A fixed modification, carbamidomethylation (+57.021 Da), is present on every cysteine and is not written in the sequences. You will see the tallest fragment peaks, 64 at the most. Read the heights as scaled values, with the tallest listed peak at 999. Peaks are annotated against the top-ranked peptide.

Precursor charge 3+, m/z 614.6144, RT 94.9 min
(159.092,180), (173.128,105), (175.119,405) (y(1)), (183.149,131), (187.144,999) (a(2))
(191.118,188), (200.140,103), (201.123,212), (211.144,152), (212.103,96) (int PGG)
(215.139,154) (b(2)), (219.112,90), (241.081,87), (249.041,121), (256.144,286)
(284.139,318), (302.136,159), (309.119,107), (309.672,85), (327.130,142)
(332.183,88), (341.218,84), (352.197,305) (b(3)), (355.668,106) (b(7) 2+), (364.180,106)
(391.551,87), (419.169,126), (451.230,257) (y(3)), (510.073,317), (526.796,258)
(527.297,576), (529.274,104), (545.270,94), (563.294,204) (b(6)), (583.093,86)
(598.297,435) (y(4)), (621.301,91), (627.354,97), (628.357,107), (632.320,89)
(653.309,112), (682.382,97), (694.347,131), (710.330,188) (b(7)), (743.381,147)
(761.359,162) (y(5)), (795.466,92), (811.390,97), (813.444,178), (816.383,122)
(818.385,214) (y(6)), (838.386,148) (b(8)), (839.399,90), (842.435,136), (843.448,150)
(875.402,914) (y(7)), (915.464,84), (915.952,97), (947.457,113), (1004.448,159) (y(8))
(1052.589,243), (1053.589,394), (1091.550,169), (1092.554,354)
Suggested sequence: TLHPGGM[Oxidation]QEGGYFFER (very high, 99%)
Formula: C82H116N22O25S
Theoretical neutral mass: 1840.8203 Da
Precursor mass error: +0.6 ppm
Bonds covered: 11 of 15
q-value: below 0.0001
Protein: Cell migration-inducing and hyaluronan-binding protein (Cemip, Q8BI06)
Taxon: Mus musculus
Precursor neutral mass: 1840.821 Da
Order not fixed by the main ion series: T1-L2, P4-G6, F14-E15

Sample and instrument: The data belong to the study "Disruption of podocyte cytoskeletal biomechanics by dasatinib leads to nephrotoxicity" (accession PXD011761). The sample under study is from Mus musculus. Experimental condition: strain: conditionally immortalized mouse podocyte line; material: differentiated podocytes (cultured cells); treatment: dasatinib; dose: 2 µM; time: 1 h treatment; extract: phosphotyrosine immunoprecipitation, in-gel trypsin digest. Digest: trypsin. Instrument used: Q Exactive.